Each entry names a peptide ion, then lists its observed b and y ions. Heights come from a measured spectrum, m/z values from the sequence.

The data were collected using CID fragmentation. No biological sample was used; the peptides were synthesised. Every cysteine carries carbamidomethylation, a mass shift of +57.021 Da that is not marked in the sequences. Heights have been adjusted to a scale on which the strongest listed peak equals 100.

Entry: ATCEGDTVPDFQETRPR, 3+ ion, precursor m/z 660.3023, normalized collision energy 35
214.640  1 = y3^2 / 265.164  1 = y4^2 / 272.172  3 = y2 / 329.685  1 = y5^2 / 333.123  4 = b3 / 393.714  1 = y6^2 / 428.273  1 = y3 / 462.165  10 = b4 / 467.249  15 = y7^2 / 519.187  2 = b5
524.762  1 = y8^2 / 529.320  1 = y4 / 634.214  12 = b6 / 673.347  23 = y11^2 / 730.860  28 = y12^2 / 735.261  3 = b7 / 759.371  78 = y13^2 / 786.422  1 = y6 / 823.892  53 = y14^2 / 834.330  5 = b8
854.368  1 = b15^2 / 903.907  100 = y15^2 / 931.383  1 = b9 / 933.490  1 = y7 / 954.431  1 = y16^2 / 1046.410  1 = b10 / 1048.517  1 = y8 / 1145.570  1 = y9 / 1193.478  1 = b11 / 1244.638  1 = y10
1321.536  1 = b12 / 1450.579  1 = b13

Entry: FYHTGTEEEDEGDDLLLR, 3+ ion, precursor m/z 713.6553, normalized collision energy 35
201.147  1 = y3^2 / 275.126  1 = b4^2 / 288.203  16 = y2 / 303.637  1 = b5^2 / 311.139  3 = b2 / 354.161  1 = b6^2 / 401.227  23 = y7^2 / 401.287  23 = y3 / 418.682  1 = b7^2 / 448.198  3 = b3
465.748  4 = y8^2 / 483.204  4 = b8^2 / 514.371  18 = y4 / 523.262  7 = y9^2 / 547.725  17 = b9^2 / 549.246  3 = b4 / 587.783  5 = y10^2 / 605.238  46 = b10^2 / 606.267  5 = b5 / 629.398  27 = y5
669.760  53 = b11^2 / 698.270  18 = b12^2 / 707.315  1 = b6 / 744.425  23 = y6 / 755.784  25 = b13^2 / 767.349  1 = y13^2 / 795.860  3 = y14^2 / 801.446  100 = y7 / 813.297  19 = b14^2 / 836.357  9 = b7
846.384  3 = y15^2 / 869.839  15 = b15^2 / 914.913  3 = y16^2 / 926.381  23 = b16^2 / 930.489  23 = y8 / 965.400  17 = b8 / 982.923  11 = b17^2 / 996.445  1 = y17^2 / 1045.516  23 = y9 / 1094.443  15 = b9
1174.559  7 = y10 / 1209.469  7 = b10 / 1303.601  1 = y11 / 1338.512  1 = b11 / 1395.534  1 = b12 / 1432.644  1 = y12 / 1510.560  1 = b13 / 1625.587  1 = b14

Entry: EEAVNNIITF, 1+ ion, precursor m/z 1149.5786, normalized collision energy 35
330.130  1 = b3 / 380.218  1 = y3 / 429.198  1 = b4 / 493.302  3 = y4 / 543.241  3 = b5 / 607.345  7 = y5 / 657.284  7 = b6 / 721.388  10 = y6 / 770.368  67 = b7 / 820.456  11 = y7
883.452  100 = b8 / 891.493  7 = y8 / 984.500  68 = b9 / 1020.536  1 = y9

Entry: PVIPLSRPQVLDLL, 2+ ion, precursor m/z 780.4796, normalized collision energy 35
245.186  2 = y2 / 310.213  18 = b3 / 360.213  1 = y3 / 382.245  1 = b7^2 / 407.265  2 = b4 / 473.297  3 = y4 / 477.293  1 = y8^2 / 494.801  2 = b9^2 / 520.349  3 = b5 / 544.335  6 = b10^2
572.365  1 = y5 / 577.351  1 = y10^2 / 600.877  9 = b11^2 / 607.381  3 = b6 / 625.877  14 = y11^2 / 658.390  62 = b12^2 / 682.419  19 = y12^2 / 714.932  50 = b13^2 / 763.482  15 = b7 / 797.477  8 = y7
860.535  1 = b8 / 953.578  6 = y8 / 988.594  4 = b9 / 1040.610  7 = y9 / 1087.662  11 = b10 / 1153.694  2 = y10 / 1200.746  7 = b11 / 1250.747  100 = y11 / 1315.773  4 = b12 / 1363.831  7 = y12
1428.857  1 = b13 / 1462.899  1 = y13

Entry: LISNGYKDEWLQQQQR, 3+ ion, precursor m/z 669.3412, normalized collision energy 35
216.122  1 = y3^2 / 227.175  5 = b2 / 280.151  1 = y4^2 / 303.178  4 = y2 / 314.207  1 = b3 / 344.180  3 = y5^2 / 400.722  4 = y6^2 / 428.250  1 = b4 / 431.236  8 = y3 / 446.232  1 = b8^2
485.272  2 = b5 / 493.762  3 = y7^2 / 558.283  1 = y8^2 / 559.295  17 = y4 / 603.793  10 = b10^2 / 648.335  4 = b6 / 660.335  13 = b11^2 / 679.844  2 = y10^2 / 687.353  20 = y5 / 724.364  11 = b12^2
761.376  3 = y11^2 / 776.430  1 = b7 / 788.394  8 = b13^2 / 789.887  5 = y12^2 / 800.437  5 = y6 / 846.908  7 = y13^2 / 852.423  7 = b14^2 / 890.424  100 = y14^2 / 891.457  18 = b8 / 916.452  8 = b15^2
946.966  2 = y15^2 / 986.517  1 = y7 / 1020.500  3 = b9 / 1115.559  1 = y8 / 1206.579  4 = b10 / 1230.586  1 = y9 / 1319.663  2 = b11 / 1447.722  1 = b12 / 1575.780  1 = b13

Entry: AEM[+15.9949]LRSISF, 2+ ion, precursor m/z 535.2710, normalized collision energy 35
166.086  13 = y1 / 201.087  6 = b2 / 253.118  60 = y2 / 305.171  1 = y5^2 / 309.157  1 = b5^2 / 348.122  6 = b3 / 352.673  2 = b6^2 / 366.202  1 = y3 / 409.215  6 = b7^2 / 435.231  16 = y7^2
452.731  43 = b8^2 / 453.234  43 = y4 / 461.206  4 = b4 / 499.752  3 = y8^2 / 609.336  11 = y5 / 617.308  17 = b5 / 704.340  10 = b6 / 722.420  10 = y6 / 817.424  100 = b7 / 869.455  14 = y7
904.456  28 = b8 / 998.498  1 = y8

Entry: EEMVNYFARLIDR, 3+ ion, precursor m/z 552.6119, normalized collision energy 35
175.119  1 = y1 / 259.092  1 = b2 / 290.146  2 = y2 / 336.711  4 = y5^2 / 372.230  16 = y6^2 / 390.133  1 = b3 / 403.230  4 = y3 / 445.764  19 = y7^2 / 489.201  1 = b4 / 516.314  2 = y4
527.296  15 = y8^2 / 570.761  1 = b9^2 / 584.317  100 = y9^2 / 603.244  1 = b5 / 627.303  1 = b10^2 / 633.851  22 = y10^2 / 683.845  1 = b11^2 / 699.372  12 = y11^2 / 743.452  1 = y6 / 763.893  1 = y12^2
766.308  1 = b6 / 913.376  1 = b7

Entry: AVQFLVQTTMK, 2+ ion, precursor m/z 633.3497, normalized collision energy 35
278.153  13 = y2 / 299.171  19 = b3 / 354.191  1 = y6^2 / 379.201  25 = y3 / 446.240  14 = b4 / 480.249  60 = y4 / 484.268  1 = y8^2 / 548.297  100 = y9^2 / 559.324  75 = b5 / 597.831  4 = y10^2
608.307  74 = y5 / 658.392  64 = b6 / 707.376  99 = y6 / 786.451  38 = b7 / 820.460  33 = y7 / 887.499  26 = b8 / 967.528  63 = y8 / 988.546  11 = b9 / 1095.587  15 = y9 / 1119.587  6 = b10

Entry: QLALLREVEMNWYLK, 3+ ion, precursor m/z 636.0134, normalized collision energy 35
242.150  5 = b2 / 260.197  5 = y2 / 305.173  2 = y4^2 / 313.187  3 = b3 / 348.232  1 = b6^2 / 362.195  2 = y5^2 / 423.260  6 = y3 / 426.271  2 = b4 / 427.715  5 = y6^2 / 462.287  4 = b8^2
492.236  7 = y7^2 / 526.809  4 = b9^2 / 539.355  7 = b5 / 592.329  7 = b10^2 / 606.292  20 = y9^2 / 609.340  17 = y4 / 649.350  1 = b11^2 / 684.342  40 = y10^2 / 695.456  1 = b6 / 723.382  18 = y5
740.884  88 = y11^2 / 742.390  8 = b12^2 / 797.427  32 = y12^2 / 823.922  8 = b13^2 / 832.945  100 = y13^2 / 854.423  20 = y6 / 880.464  14 = b14^2 / 889.487  4 = y14^2 / 923.567  1 = b8 / 983.466  33 = y7
1052.610  1 = b9 / 1082.534  3 = y8 / 1211.577  1 = y9

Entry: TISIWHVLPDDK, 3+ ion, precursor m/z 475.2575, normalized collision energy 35
147.113  1 = y1 / 189.087  1 = y3^2 / 215.139  7 = b2 / 237.613  1 = y4^2 / 262.140  4 = y2 / 294.155  1 = y5^2 / 302.171  1 = b3 / 343.690  1 = y6^2 / 369.700  1 = b6^2 / 377.167  1 = y3
412.219  1 = y7^2 / 419.235  1 = b7^2 / 474.219  1 = y4 / 505.259  2 = y8^2 / 524.303  1 = b9^2 / 561.801  2 = y9^2 / 581.816  2 = b10^2 / 587.304  1 = y5 / 601.334  1 = b5 / 605.317  100 = y10^2
639.330  1 = b11^2 / 661.859  1 = y11^2 / 686.372  1 = y6 / 738.393  1 = b6 / 823.431  1 = y7 / 837.462  1 = b7 / 950.546  1 = b8 / 1009.510  1 = y8